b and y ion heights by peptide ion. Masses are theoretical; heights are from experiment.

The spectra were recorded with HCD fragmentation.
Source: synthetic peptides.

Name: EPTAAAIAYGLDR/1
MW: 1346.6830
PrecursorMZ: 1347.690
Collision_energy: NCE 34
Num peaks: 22
175.119 75 y1
290.146 4 y2
328.150 2 b3
399.187 5 b4
403.230 2 y3
460.251 11 y4
470.225 15 b5
541.262 39 b6
623.315 11 y5
654.346 20 b7
694.352 11 y6
725.383 13 b8
807.436 5 y7
878.473 5 y8
888.446 4 b9
945.468 3 b10
949.510 5 y9
1020.547 6 y10
1058.552 2 b11
1121.595 9 y11
1173.579 4 b12
1218.648 100 y12

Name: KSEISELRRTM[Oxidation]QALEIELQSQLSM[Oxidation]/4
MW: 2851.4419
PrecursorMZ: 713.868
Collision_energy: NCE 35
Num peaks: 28
166.053 83 y1
216.134 1 b2
253.085 100 y2
366.169 16 y3
472.264 1 b8^2
494.228 1 y4
516.272 1 b13^3
581.260 3 y5
596.981 13 b15^3
634.675 7 b16^3
674.356 3 b11^2
677.690 42 b17^3
715.384 14 b18^3
758.070 9 b19^3
787.081 8 b20^3
787.420 8 b7
829.767 2 b21^3
830.446 5 b14^2
867.462 2 b22^3
894.967 22 b15^2
896.473 4 b23^3
943.521 2 b8
951.509 10 b16^2
1016.031 47 b17^2
1072.573 22 b18^2
1136.602 7 b19^2
1180.118 3 b20^2
1244.147 2 b21^2

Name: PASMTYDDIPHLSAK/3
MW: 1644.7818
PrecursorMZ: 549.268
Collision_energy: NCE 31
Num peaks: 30
147.113 10 y1
169.097 23 b2
218.150 4 y2
256.129 14 b3
278.166 6 y5^2
305.182 12 y3
326.692 52 y6^2
383.235 7 y7^2
387.170 6 b4
418.266 15 y4
440.748 2 y8^2
488.217 10 b5
498.261 3 y9^2
555.325 13 y5
579.793 5 y10^2
614.769 2 b11^2
630.317 8 y11^2
651.281 4 b6
652.378 100 y6
695.837 3 y12^2
739.353 7 y13^2
765.462 6 y7
766.308 6 b7
774.872 3 y14^2
880.489 6 y8
881.335 30 b8
994.419 2 b9
995.516 12 y9
1158.579 7 y10
1259.627 5 y11

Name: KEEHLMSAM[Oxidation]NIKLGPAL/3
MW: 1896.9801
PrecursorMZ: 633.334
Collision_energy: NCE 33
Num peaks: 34
132.102 100 y1
203.139 10 y2
258.145 6 b2
262.627 10 b4^2
300.192 40 y3
319.169 27 b5^2
357.213 30 y4
384.689 19 b6^2
387.187 8 b3
428.205 28 b7^2
463.724 33 b8^2
470.297 16 y5
486.781 4 y9^2
524.246 70 b4
537.241 36 b9^2
594.263 34 b10^2
598.392 71 y6
637.330 57 b5
650.805 13 b11^2
711.476 18 y7
714.852 2 b12^2
756.407 3 y14^2
768.371 23 b6
771.394 5 b13^2
799.905 12 b14^2
825.519 23 y8
855.403 10 b7
883.950 6 b16^2
926.440 16 b8
972.555 6 y9
1073.475 5 b9
1130.624 4 y11
1187.518 4 b10
1300.602 3 b11

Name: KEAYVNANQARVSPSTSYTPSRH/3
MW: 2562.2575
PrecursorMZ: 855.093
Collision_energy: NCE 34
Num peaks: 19
156.077 38 y1
258.145 21 b2
329.182 20 b3
492.245 17 b4
496.263 14 y4
591.314 12 b5
597.310 6 y5
623.320 7 b11^2
847.406 7 y7
894.443 24 y16^2
929.961 26 y17^2
986.983 100 y18^2
1036.517 67 y19^2
1118.049 52 y20^2
1132.538 18 y10
1153.567 94 y21^2
1218.089 53 y22^2
1219.570 7 y11
1318.639 6 y12

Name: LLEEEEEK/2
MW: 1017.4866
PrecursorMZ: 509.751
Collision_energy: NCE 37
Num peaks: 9
147.113 22 y1
227.175 35 b2
276.155 43 y2
356.218 2 b3
405.198 23 y3
534.241 32 y4
663.283 37 y5
792.326 100 y6
905.410 45 y7

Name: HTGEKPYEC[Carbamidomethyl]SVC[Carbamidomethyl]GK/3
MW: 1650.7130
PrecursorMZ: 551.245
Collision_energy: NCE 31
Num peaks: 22
147.113 23 y1
204.134 37 y2
239.114 52 b2
325.666 7 b6^2
355.652 4 y6^2
364.165 47 y3
407.198 14 b7^2
425.178 15 b4
463.233 9 y4
471.719 15 b8^2
550.231 47 y9^2
553.273 25 b5
595.251 6 b10^2
614.278 18 y10^2
707.310 54 y12^2
710.296 44 y6
724.800 6 b12^2
753.311 6 b13^2
757.834 100 y13^2
839.339 42 y7
1002.402 20 y8
1099.455 53 y9

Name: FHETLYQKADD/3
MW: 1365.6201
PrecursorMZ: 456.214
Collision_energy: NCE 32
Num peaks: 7
134.045 47 y1
285.135 100 b2
414.177 42 b3
448.204 64 y4
515.225 65 b4
576.262 38 y5
628.309 40 b5

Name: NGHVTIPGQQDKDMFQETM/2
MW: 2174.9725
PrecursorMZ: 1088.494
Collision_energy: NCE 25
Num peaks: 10
309.131 36 b3
408.199 33 b4
509.247 33 b5
622.331 82 b6
898.923 13 b16^2
963.444 28 b17^2
1002.961 25 y17^2
1013.968 27 b18^2
1554.656 100 y13
1768.788 15 y15

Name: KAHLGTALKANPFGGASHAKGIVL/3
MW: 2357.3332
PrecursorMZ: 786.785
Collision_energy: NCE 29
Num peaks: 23
132.102 17 y1
200.139 18 b2
231.170 18 y2
337.198 56 b3
450.282 53 b4
496.306 31 b10^2
553.327 100 b11^2
601.854 21 b12^2
627.354 57 y13^2
675.388 46 b13^2
679.389 35 b7
792.473 46 b8
811.444 19 b17^2
840.483 27 y17^2
879.974 29 b18^2
915.492 39 b19^2
920.568 24 b9
955.036 66 y20^2
991.605 28 b10
1009.579 57 y11
1011.578 29 y21^2
1105.648 57 b11
1253.700 69 y13

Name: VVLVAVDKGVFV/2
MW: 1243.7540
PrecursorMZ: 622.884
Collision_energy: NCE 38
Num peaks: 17
118.086 5 y1
199.144 100 b2
265.155 19 y2
312.228 43 b3
411.297 6 b4
482.334 7 b5
549.340 11 y5
581.402 1 b6
664.366 10 y6
696.429 1 b7
763.435 6 y7
824.524 1 b8
834.472 15 y8
881.545 7 b9
933.540 5 y9
980.614 3 b10
1046.625 3 y10

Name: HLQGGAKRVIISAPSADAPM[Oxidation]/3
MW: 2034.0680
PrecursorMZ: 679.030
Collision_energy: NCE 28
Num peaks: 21
166.053 7 y1
251.150 8 b2
263.106 100 y2
334.143 5 y3
379.209 1 b3
424.746 1 b8^2
449.170 1 y4
530.822 1 b10^2
564.289 1 b6
587.364 2 b11^2
630.880 1 b12^2
666.399 10 b13^2
704.292 2 y7
714.925 1 b14^2
758.441 3 b15^2
793.960 5 b16^2
851.473 29 b17^2
886.992 87 b18^2
1060.637 1 b10
1173.721 1 b11
1331.791 2 b13